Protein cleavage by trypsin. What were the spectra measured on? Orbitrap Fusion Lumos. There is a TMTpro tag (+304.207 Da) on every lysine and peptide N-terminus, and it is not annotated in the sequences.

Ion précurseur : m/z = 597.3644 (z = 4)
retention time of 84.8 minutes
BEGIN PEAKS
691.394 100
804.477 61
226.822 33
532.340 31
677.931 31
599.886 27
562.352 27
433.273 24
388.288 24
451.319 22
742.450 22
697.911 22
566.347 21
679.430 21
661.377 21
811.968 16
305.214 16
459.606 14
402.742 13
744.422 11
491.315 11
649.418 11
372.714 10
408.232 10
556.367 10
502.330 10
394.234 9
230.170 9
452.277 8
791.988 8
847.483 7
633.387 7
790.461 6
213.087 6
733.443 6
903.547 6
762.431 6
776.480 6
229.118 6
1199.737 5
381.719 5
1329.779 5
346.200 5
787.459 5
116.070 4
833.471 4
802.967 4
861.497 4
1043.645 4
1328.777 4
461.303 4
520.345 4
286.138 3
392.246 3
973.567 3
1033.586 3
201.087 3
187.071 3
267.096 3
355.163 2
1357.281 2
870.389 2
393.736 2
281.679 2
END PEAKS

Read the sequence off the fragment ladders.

Neutral precursor mass: 2385.428 Da, from m/z 597.3644 at charge 4+.

y series, C-terminal residue first, counted from water plus a proton (19.018):
y1 451.319: +432.301 = K(+304.21)
y2 566.347: +115.028 = D
y3 679.430: +113.083 = L/I
Difference between MH+ and the last y ion: 1707.01 = an unresolved gap

From a start of one proton (1.007), the b ions read from the N-terminal end:
b1 392.246: +391.239 = S with the terminal +304.21
b2 491.315: +99.069 = V
b3 562.352: +71.037 = A
b4 691.394: +129.042 = E
b5 804.477: +113.083 = L/I
b6 903.547: +99.070 = V

Between the cleavages of b 903.547 and y 679.430, by the precursor mass: 804.47 = an unresolved gap

These singly charged ions give only part of the sequence: SVAELV<gap 804.47>LDK. Any L could be I.

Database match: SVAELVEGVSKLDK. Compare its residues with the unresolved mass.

EGVSK(tmtpro) weighs 804.467, for the gap of 804.47.
The whole peptide comes to 2385.430 Da, against 2385.428 measured.

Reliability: very strong, 99%
Labelled peaks:
ion	m/z
internal EG	187.071
internal AE	201.087
internal VE	229.118
internal VEG	286.138
intact tag	305.214
b1	392.246
y1	451.319
b2	491.315
y4²⁺	556.367
b3	562.352
y2	566.347
y5²⁺	599.886
y6²⁺	649.418
y7²⁺	677.931
y3	679.430
b4	691.394
y8-H2O²⁺	733.443
y8²⁺	742.450
a5	776.480
y9²⁺	791.988
b5	804.477
b6	903.547